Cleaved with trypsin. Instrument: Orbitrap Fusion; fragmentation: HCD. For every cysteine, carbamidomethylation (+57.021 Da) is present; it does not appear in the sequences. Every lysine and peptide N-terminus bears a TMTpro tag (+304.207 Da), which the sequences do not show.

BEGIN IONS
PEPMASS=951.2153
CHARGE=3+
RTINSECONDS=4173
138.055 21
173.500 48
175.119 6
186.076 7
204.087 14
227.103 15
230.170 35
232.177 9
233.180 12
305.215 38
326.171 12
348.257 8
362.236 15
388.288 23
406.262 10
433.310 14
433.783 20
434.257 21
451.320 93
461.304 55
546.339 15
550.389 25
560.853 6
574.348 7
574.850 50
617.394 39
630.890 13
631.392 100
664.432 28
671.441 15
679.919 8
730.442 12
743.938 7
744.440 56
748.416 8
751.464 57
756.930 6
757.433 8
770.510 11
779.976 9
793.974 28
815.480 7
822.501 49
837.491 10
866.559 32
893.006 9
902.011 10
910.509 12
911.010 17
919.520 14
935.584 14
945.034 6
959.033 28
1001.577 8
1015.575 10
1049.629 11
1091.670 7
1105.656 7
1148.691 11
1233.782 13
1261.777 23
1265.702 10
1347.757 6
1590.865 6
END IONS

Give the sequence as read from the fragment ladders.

At charge 3+, a precursor m/z of 951.2153 gives a neutral mass of 2850.624 Da.

y ions in order from the C-terminus, measured from water plus a proton (19.018):
y1 451.320: +432.302 = K(+304.21)
y2 550.389: +99.069 = V
y3 664.432: +114.043 = N
y4 751.464: +87.032 = S
y5 822.501: +71.037 = A
y6 935.584: +113.083 = L/I
y7 1049.629: +114.045 = N
y9 1265.702: +216.073 = a gap (could be D + T, or E + S, in either order)
y 1590.865: +325.163 = a gap (residues unknown)
Beyond the last y ion, up to the whole peptide (MH+): 1260.77 = a gap (residues unknown)

b series, read from the N-terminus, starting from a proton (1.007):
b1 434.257: +433.250 = E with the terminal +304.21
b2 866.559: +432.302 = K(+304.21)
b4 1091.670: +225.111 = a gap (could be P + Q, in either order)
b5 1148.691: +57.021 = G
b6 1261.777: +113.086 = L/I

Result: EK<225.111>GL<325.163><216.073>NLASNVK, incomplete where a mass is shown. Read L as L or I.

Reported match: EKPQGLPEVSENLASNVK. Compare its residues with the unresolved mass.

225.111 = PQ (calculated 225.111)
325.163 = PEV (calculated 325.164)
216.073 = SE (calculated 216.075)
Peptide mass: 2850.627 Da (calculated).

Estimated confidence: very strong
Labelled peaks: 451.320: y1 | 550.389: y2 | 664.432: y3 | 751.464: y4 | 822.501: y5 | 935.584: y6 | 1049.629: y7 | 1265.702: y9 | 1590.865: y12 | 434.257: b1 | 866.559: b2 | 433.783: b2^2 | 1091.670: b4 | 546.339: b4^2 | 1148.691: b5 | 574.850: b5^2 | 1261.777: b6 | 631.392: b6^2 | 679.919: b7^2 | 744.440: b8^2 | 793.974: b9^2 | 837.491: b10^2 | 902.011: b11^2 | 959.033: b12^2 | 1015.575: b13^2 | 433.310: y1-H2O | 893.006: b11-H2O^2 | 406.262: a1 | 1233.782: a6 | 227.103: internal PE | 326.171: internal PEV | 305.215: tag ion